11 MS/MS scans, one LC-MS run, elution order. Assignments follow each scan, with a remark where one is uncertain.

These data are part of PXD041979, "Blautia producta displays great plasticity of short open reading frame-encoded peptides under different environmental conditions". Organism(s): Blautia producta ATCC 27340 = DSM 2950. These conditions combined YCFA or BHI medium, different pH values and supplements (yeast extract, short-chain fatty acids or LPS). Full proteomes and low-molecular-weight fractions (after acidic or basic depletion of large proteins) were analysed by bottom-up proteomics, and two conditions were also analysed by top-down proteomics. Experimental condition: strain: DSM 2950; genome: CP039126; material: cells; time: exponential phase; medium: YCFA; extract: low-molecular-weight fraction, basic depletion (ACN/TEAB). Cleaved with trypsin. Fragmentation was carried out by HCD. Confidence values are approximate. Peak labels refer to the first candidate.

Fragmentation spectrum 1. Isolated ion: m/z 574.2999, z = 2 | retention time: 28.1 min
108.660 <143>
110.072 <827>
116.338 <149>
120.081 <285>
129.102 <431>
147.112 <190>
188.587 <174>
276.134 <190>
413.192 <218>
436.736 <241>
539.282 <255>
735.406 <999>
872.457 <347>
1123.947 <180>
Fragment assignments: 147.112 y(1) +K | 539.282 y(5) | 735.406 y(7) +PV | 872.457 y(8) +H | 436.736 y(8)^2 | 276.134 b(2) +FQ | 413.192 b(3) +H | 129.102 y(1)-18 | 110.072 imm H | 120.081 imm F
Candidates, best first:
1. FQHPVAGTYK (0.85)
2. none of these (0.15)
Bond coverage: 4 of 9; Source protein: GGGtGRT protein (GXM18_28785, A0ABX6JG00); Precursor neutral mass: 1146.585 Da; Residues whose order the peaks leave open: F1-Q2, P4-V5, A6-Y9

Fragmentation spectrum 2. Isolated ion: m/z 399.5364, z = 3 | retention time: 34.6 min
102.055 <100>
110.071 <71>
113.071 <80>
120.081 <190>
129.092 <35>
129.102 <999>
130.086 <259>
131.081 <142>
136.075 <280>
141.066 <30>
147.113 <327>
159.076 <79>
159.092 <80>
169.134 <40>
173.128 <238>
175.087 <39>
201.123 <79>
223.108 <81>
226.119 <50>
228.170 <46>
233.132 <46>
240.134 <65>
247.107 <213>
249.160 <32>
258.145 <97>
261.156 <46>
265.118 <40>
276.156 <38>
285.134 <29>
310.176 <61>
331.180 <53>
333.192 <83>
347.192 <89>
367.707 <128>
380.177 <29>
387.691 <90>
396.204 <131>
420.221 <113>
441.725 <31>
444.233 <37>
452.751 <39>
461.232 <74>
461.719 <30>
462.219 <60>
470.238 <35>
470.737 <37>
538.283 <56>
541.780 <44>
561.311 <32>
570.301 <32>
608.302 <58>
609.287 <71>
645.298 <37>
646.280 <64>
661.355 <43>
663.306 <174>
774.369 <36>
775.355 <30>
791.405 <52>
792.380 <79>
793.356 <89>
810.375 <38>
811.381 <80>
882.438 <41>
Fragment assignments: 147.113 y(1) +K | 333.192 y(2) +W | 420.221 y(3) +S | 663.306 y(5) +NE | 791.405 y(6) +K | 396.204 y(6)^2 | 452.751 y(7)^2 +I | 129.102 y(1)-18 | 130.086 y(1)-17 | 645.298 y(5)-18 | 646.280 y(5)-17 | 774.369 y(6)-17 | 387.691 y(6)-17^2 | 444.233 y(7)-17^2 | 102.055 a(1) | 265.118 a(2) | 136.075 imm Y | 159.092 imm W
Candidates, best first:
1. EYIKNESWK (0.95)
Bond coverage: 6 of 8; Source protein: UPF0297 protein GXM18_20580 (GXM18_20580, A0ABX6JEF4); Precursor neutral mass: 1195.587 Da; Residues whose order the peaks leave open: E1-Y2, N5-E6

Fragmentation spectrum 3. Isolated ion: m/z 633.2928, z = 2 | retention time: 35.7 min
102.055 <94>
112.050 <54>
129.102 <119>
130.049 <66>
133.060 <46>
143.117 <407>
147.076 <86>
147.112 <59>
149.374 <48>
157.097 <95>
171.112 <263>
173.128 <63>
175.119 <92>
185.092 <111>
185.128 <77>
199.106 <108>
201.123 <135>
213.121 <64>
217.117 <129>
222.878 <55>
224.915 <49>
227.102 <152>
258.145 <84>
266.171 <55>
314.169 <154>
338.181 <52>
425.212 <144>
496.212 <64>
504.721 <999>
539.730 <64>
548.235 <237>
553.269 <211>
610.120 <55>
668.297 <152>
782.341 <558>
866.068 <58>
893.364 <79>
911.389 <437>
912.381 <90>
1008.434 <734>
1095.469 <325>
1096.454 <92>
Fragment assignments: 175.119 y(1) +R | 338.181 y(2) +Y | 425.212 y(3) +S | 553.269 y(4) +Q | 668.297 y(5) +D | 782.341 y(6) +N | 911.389 y(7) +E | 1008.434 y(8) +P | 504.721 y(8)^2 | 1095.469 y(9) +S | 548.235 y(9)^2 | 171.112 b(2) +GL | 258.145 b(3) +S | 893.364 y(7)-18 | 496.212 y(8)-17^2 | 539.730 y(9)-17^2 | 143.117 a(2) | 157.097 internal SP-28 | 173.128 internal LS-28 | 185.092 internal SP | 199.106 internal PE-28 | 201.123 internal LS | 227.102 internal PE | 102.055 imm E
Candidates, best first:
1. GLSPENDQSYR (0.99)
Bond coverage: 9 of 10; Source protein: Glucosamine-6-phosphate deaminase (nagB, A0ABX6J6F7); Precursor neutral mass: 1264.571 Da; Residues whose order the peaks leave open: G1-L2

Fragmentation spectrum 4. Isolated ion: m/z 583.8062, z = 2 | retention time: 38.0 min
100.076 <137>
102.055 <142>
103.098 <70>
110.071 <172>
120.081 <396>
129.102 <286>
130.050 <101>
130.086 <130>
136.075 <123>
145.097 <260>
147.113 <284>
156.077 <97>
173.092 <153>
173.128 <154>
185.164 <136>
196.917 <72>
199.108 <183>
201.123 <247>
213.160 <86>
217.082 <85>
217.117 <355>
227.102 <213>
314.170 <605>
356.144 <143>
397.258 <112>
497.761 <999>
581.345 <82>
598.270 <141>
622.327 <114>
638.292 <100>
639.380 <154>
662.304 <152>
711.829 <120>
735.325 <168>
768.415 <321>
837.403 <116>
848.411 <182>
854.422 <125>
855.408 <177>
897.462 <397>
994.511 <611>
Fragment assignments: 147.113 y(1) +K | 397.258 y(3) +HL | 639.380 y(5) +IE | 768.415 y(6) +E | 897.462 y(7) +E | 994.511 y(8) +P | 497.761 y(8)^2 | 173.092 b(2) +AT | 129.102 y(1)-18 | 130.086 y(1)-17 | 145.097 a(2) | 199.108 internal TP | 227.102 internal PE | 356.144 internal PEE | 598.270 internal PEEIE | 735.325 internal PEEIEH | 102.055 imm E | 110.071 imm H
Candidates, best first:
1. ATPEEIEHLK (0.98)
Bond coverage: 6 of 9; Source protein: Uncharacterized protein (GXM18_15025, A0ABX6J999); Precursor neutral mass: 1165.598 Da; Residues whose order the peaks leave open: A1-T2, I6-E7, H8-L9

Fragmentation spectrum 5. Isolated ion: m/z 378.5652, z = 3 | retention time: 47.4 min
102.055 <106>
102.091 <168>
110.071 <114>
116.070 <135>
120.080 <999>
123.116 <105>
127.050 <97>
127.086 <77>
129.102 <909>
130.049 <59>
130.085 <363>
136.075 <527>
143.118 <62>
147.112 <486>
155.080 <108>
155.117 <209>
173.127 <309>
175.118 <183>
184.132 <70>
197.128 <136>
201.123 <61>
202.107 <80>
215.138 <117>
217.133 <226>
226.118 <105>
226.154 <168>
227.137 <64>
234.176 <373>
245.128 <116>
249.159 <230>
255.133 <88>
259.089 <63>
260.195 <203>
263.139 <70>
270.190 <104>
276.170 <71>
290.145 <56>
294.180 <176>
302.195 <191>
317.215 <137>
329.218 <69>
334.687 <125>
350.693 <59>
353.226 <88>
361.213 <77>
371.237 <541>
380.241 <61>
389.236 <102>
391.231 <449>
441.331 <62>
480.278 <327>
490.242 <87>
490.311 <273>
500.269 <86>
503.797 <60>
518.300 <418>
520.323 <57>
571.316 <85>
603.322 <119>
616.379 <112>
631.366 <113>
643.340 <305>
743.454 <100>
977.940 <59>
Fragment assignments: 147.112 y(1) +K | 294.180 y(2) +F | 391.231 y(3) +P | 616.379 y(5) +PK | 270.190 b(2) +RL | 371.237 b(3) +T | 518.300 b(4) +F | 743.454 b(6) +PK | 129.102 y(1)-18 | 130.085 y(1)-17 | 276.170 y(2)-18 | 480.278 y(8)-18^2 | 127.086 b(2)-17^2 | 353.226 b(3)-18 | 490.311 a(4) | 120.080 imm F
Candidates, best first:
1. RLTFPKPFK (0.95)
Bond coverage: 6 of 8; Source protein: Uncharacterized protein (GXM18_27515, A0ABX6JHB7); Precursor neutral mass: 1132.674 Da; Residues whose order the peaks leave open: R1-L2, P5-K6

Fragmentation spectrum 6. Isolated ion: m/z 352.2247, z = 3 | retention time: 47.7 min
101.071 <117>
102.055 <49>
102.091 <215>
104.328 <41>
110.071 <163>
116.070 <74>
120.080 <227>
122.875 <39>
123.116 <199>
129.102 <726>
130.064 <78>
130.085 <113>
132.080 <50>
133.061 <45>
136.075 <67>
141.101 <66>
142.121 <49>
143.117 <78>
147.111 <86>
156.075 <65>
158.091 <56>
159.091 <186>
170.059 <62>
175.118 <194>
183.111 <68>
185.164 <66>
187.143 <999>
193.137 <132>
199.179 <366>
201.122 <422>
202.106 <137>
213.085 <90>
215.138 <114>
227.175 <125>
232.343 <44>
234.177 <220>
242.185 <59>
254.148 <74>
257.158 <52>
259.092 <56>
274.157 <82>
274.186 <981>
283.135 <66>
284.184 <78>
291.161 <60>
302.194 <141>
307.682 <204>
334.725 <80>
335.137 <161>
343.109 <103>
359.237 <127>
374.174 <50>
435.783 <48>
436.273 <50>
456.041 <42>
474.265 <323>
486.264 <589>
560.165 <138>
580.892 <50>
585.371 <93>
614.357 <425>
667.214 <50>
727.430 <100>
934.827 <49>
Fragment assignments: 175.118 y(1) +R | 274.186 y(2) +V | 486.264 y(4) +PD | 614.357 y(5) +K | 307.682 y(5)^2 | 215.138 b(2) +TL | 158.091 y(1)-17 | 257.158 y(2)-17 | 187.143 a(2)
Candidates, best first:
1. TLLIKPDVR (0.85)
2. none of these (0.15)
Bond coverage: 5 of 8; Source protein: Class I SAM-dependent methyltransferase (GXM18_27370, A0ABX6JKZ3); Precursor neutral mass: 1053.652 Da; Residues whose order the peaks leave open: T1-L2, P6-D7

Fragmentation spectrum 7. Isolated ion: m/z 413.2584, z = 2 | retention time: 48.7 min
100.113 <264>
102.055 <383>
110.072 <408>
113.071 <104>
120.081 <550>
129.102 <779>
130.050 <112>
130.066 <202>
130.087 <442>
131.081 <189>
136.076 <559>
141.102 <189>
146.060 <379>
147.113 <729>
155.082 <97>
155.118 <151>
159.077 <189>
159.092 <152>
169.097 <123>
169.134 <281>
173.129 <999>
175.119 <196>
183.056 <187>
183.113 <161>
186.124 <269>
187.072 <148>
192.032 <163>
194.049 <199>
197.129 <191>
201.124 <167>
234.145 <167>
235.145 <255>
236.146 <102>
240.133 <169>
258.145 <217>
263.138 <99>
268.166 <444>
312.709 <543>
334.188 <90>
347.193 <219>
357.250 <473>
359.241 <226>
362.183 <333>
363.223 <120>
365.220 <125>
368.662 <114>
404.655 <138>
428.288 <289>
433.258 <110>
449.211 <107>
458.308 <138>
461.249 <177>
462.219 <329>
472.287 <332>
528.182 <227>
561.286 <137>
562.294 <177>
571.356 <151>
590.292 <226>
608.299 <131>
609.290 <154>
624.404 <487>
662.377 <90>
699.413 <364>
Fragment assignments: -
Candidates, best first: no peptide assigned
Precursor neutral mass: 824.502 Da

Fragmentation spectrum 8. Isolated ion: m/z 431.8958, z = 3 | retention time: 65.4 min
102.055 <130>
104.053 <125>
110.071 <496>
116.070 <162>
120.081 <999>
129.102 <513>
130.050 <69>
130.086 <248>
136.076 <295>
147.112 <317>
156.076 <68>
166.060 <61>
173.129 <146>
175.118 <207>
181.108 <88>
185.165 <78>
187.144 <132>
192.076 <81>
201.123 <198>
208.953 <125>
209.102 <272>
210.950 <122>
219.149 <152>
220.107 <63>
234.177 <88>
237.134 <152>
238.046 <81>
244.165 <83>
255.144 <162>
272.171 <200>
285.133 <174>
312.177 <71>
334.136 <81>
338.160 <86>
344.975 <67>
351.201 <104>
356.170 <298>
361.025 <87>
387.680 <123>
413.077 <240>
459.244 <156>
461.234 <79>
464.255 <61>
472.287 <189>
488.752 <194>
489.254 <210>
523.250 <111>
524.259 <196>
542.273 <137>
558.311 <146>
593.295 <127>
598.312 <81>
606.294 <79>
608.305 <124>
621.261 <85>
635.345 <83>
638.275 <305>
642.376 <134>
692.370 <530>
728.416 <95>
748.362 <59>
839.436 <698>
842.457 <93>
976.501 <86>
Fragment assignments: 147.112 y(1) +K | 187.144 y(3)^2 +LL | 635.345 y(5) +DM[Oxidation] | 489.254 y(8)^2 +DNI | 387.680 b(7)^2 | 129.102 y(1)-18 | 130.086 y(1)-17 | 104.053 imm M
Candidates, best first:
1. TSKDNIDM[Oxidation]LLK (0.65)
2. none of these (0.35)
Precursor neutral mass: 1292.666 Da
Probably co-isolated: SGFYNGLVFHR [z=3] - 175.118 y(1) | 312.177 y(2) | 459.244 y(3) | 558.311 y(4) | 728.416 y(6) | 842.457 y(7)

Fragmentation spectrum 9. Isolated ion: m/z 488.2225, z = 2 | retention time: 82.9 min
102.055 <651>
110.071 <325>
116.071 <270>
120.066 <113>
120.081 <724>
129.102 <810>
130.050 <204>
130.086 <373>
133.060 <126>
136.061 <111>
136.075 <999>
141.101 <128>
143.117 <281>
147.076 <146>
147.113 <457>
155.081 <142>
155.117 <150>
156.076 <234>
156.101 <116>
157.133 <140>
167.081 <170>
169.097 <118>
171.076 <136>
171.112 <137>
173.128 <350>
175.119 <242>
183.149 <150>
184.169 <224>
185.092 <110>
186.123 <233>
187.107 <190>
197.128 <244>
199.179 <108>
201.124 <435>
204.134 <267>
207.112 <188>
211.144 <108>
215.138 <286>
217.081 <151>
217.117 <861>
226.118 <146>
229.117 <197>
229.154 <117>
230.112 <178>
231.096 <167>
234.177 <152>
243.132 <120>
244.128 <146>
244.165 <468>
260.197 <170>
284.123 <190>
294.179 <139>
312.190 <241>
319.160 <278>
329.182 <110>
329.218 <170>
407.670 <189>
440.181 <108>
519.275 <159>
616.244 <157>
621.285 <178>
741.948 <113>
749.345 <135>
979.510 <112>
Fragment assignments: -
Candidates, best first: none found
Precursor neutral mass: 974.430 Da

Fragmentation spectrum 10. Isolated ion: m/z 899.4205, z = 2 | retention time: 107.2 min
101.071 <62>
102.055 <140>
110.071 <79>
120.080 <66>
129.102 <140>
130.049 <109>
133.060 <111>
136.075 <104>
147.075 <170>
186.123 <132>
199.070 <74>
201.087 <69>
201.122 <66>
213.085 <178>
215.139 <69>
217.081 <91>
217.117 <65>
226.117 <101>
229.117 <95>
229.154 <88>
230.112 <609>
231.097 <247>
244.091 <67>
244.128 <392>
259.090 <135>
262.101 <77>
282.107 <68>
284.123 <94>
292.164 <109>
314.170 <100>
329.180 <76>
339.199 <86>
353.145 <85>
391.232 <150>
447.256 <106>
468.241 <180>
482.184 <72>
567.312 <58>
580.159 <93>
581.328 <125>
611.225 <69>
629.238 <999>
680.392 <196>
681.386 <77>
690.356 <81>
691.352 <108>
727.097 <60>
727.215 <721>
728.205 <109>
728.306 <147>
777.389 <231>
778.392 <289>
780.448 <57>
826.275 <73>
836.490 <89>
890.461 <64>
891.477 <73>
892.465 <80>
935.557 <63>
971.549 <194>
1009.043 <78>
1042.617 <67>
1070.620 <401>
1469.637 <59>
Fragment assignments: -
Candidates, best first: unidentified
Precursor neutral mass: 1796.826 Da

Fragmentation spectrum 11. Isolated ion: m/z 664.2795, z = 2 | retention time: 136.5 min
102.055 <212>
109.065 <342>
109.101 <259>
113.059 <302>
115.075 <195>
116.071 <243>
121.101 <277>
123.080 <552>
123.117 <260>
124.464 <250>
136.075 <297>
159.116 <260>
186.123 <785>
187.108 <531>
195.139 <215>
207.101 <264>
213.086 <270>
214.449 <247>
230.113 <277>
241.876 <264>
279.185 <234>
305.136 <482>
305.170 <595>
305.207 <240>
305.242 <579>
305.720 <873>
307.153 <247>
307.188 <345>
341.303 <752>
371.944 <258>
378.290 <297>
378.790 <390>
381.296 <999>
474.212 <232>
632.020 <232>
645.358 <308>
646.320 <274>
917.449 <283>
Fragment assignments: -
Candidates, best first: no confident match
Precursor neutral mass: 1326.544 Da